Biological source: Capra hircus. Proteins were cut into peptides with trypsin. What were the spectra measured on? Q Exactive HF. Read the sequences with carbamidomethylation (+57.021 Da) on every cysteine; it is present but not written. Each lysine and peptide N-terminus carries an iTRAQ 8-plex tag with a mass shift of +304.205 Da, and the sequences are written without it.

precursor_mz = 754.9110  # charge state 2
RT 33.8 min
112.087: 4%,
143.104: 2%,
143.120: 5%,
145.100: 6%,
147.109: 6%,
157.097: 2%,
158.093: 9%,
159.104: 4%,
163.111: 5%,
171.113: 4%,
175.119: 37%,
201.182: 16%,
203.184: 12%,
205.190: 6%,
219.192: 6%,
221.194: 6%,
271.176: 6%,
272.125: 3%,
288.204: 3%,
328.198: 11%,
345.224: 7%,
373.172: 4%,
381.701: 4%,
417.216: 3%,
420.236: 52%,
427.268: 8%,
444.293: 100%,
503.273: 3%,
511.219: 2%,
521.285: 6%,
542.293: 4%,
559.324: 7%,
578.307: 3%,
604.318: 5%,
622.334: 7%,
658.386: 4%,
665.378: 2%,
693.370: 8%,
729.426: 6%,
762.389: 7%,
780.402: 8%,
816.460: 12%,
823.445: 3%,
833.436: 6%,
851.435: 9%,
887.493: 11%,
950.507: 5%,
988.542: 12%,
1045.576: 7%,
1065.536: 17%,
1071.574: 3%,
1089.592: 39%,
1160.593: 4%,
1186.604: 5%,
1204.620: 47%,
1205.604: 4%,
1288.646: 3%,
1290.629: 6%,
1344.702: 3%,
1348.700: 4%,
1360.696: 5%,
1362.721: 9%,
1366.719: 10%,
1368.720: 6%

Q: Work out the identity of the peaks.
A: {"y1 +R": 175.119, "y2 +L": 288.204, "y3 +G": 345.224, "y4 +V": 444.293, "y5 +D": 559.324, "y6 +V": 658.386, "y7 +A": 729.426, "y8 +S": 816.460, "y9 +A": 887.493, "y10 +T": 988.542, "y11 +T": 1089.592, "b1 +D": 420.236, "b2 +T": 521.285, "b3 +T": 622.334, "b4 +A": 693.370, "b5 +S": 780.402, "b6 +A": 851.435, "b7 +V": 950.507, "b8 +D": 1065.536, "y1-NH3": 158.093, "y2-NH3": 271.176, "y3-NH3": 328.198, "y4-NH3": 427.268, "y5-NH3": 542.293, "y11-H2O": 1071.574, "b2-H2O": 503.273, "b3-H2O": 604.318, "b5-H2O": 762.389, "b6-H2O": 833.436, "a4": 665.378, "a6": 823.445, "int. VG": 157.097, "int. AV": 171.113, "int. DVG": 272.125, "int. SAVD": 373.172, "immonium R-NH3": 112.087}

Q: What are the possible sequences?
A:
1. DTTASAVDVGLR [0.99]

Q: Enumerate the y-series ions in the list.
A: y1, y2, y3, y4, y5, y6, y7, y8, y9, y10 and y11.

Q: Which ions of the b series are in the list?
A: b1, b2, b3, b4, b5, b6, b7 and b8.

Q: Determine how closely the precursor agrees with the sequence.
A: The calculated value is m/z 754.9147, and the resulting error is -4.9 ppm.

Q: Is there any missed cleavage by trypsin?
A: No site was missed.